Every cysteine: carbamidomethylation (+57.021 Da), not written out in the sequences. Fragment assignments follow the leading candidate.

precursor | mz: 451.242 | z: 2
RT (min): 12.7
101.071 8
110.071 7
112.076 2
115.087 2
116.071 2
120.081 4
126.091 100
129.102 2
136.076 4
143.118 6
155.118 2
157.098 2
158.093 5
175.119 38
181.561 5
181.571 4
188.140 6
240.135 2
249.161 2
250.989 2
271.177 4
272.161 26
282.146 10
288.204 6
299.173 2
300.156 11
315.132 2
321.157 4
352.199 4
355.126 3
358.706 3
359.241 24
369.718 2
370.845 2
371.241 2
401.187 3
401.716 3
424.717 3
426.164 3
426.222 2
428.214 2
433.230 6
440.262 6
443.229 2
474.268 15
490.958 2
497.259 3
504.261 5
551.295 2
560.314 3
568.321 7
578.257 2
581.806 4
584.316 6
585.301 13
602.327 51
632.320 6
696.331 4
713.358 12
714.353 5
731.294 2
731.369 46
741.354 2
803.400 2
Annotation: 126.091: imm K(ac)-NH3; 602.327: y5+; 731.369: y6+; 175.119: y1+; 272.161: a2+; 359.241: y3+; 474.268: y4+; 585.301: y5-NH3+; 713.358: y6-H2O+; 300.156: b2+; 282.146: b2-H2O+; 101.071: imm Q; 143.118: a1+; 584.316: y5-H2O+; 288.204: y2+; 158.093: y1-NH3+; 271.177: y2-NH3+; 428.214: b3+; 315.132: internal QDA
Candidates, best first:
1. K(ac)EQDAIR	98%
PTMs: acetylation on K1; Chemical formula: C37H64N12O14; Intensity explained: 73%; Backbone bonds with an ion: 6 of 6; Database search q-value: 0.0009; Species: Saccharomyces cerevisiae; Neutral mass: 900.469 Da; Order not shown by the fragments: none

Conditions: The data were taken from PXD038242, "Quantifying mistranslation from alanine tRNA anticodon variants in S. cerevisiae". The sample under study is from Saccharomyces cerevisiae. enzyme=trypsin. Instrument = Orbitrap Eclipse; fragmentation = HCD.